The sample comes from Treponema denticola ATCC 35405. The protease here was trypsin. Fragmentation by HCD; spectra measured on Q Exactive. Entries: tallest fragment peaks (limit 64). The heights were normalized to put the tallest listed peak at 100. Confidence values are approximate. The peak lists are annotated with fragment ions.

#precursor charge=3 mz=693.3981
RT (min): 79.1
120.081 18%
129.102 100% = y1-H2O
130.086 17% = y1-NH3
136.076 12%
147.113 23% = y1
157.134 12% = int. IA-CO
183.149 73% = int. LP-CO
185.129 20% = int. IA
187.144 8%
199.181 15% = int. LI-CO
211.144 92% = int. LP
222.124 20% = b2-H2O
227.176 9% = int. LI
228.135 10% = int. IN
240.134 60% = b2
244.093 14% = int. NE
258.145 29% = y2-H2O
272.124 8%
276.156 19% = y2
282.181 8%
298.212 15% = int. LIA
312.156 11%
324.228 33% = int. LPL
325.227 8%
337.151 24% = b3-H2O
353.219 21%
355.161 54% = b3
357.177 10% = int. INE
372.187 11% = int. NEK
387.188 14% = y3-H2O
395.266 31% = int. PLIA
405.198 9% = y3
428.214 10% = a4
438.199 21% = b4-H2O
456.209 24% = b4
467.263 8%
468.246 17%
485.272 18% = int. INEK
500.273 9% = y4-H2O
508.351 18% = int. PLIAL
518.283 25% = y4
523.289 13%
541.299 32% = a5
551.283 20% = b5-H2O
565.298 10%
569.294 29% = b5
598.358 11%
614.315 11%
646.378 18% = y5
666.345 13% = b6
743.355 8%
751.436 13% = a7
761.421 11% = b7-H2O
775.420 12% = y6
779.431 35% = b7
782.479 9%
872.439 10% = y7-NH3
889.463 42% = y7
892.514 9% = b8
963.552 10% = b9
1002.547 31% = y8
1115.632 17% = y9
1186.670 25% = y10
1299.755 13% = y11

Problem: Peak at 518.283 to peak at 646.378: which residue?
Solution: Measured gap 128.095 versus residue mass 128.095: a match to lysine (K).

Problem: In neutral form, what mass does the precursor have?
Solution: 2077.172 Da, found by subtracting 1.00728 from the m/z and multiplying the difference by 3.

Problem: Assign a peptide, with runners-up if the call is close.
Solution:
- [Gln->pyro-Glu]-QKDTLPLIALINEKLEEK | 99%

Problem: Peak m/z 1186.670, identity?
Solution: The signal at m/z 1186.670 is annotated y10: the last 10 residues (ALINEKLEEK), charge 1+.

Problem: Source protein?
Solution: M18 family aminopeptidase (TDE_0829, Q73PH0), residues 171 to 188.

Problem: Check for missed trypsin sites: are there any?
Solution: Count: 2. Location: after K2 and K14.

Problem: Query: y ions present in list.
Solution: y1, y2, y3, y4, y5, y6, y7, y8, y9, y10 and y11.